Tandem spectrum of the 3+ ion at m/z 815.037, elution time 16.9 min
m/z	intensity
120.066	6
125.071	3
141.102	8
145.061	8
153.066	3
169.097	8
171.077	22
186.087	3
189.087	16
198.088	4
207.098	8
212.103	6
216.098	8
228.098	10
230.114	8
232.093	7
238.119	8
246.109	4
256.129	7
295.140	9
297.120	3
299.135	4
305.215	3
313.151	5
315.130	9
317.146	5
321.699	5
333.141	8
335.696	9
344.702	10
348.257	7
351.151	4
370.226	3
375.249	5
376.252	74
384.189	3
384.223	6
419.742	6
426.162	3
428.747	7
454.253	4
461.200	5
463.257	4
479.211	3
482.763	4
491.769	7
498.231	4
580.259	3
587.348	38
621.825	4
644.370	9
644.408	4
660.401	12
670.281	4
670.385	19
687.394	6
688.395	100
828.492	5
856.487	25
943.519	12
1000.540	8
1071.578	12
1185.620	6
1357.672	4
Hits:
- [+304.2071]-APNTPASGANGDGSM[+15.9949]SQTQSGST [very strong]
Formula: C89[13C]7H156N28[15N]2O42S
Bond coverage: 14 of 22
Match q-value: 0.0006
Organism: Achromobacter lyticus
Measured neutral mass: 2442.089 Da
Cleavage: one end was not made by the enzyme
Residues whose order the peaks leave open: P2-N3, P5-A6, G11-D12, G13-Q17, S20-G21
Annotated peaks:
120.066 y(1)
141.102 int(PA-CO)
145.061 int(SG)
169.097 int(PA)
186.087 int(AN)
189.087 y(2)-H2O
198.088 int(NT-H2O)
207.098 y(2)
212.103 int(PN)
216.098 int(NT)
230.114 int(QT)
232.093 int(SGS)
238.119 int(PAS-H2O)
246.109 y(3)-H2O
256.129 int(PAS)
295.140 int(PNT-H2O)
299.135 int(SQT-H2O)
305.215 intact tag
313.151 int(PNT)
317.146 int(SQT)
333.141 y(4)-H2O
348.257 a(1)
351.151 y(4)
376.252 b(1)
384.189 int(NTPA)
461.200 y(5)-H2O
479.211 y(5)
498.231 int(PASGAN)
580.259 y(6)
587.348 b(3)
660.401 a(4)
670.385 b(4)-H2O
688.395 b(4)
828.492 a(6)
856.487 b(6)
943.519 b(7)
1000.540 b(8)
1071.578 b(9)
1185.620 b(10)
1357.672 b(12)

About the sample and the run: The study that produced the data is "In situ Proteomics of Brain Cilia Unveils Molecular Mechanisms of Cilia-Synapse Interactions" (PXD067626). Derived from Mus musculus. Digestion of the proteins employed trypsin. Fragmentation: HCD.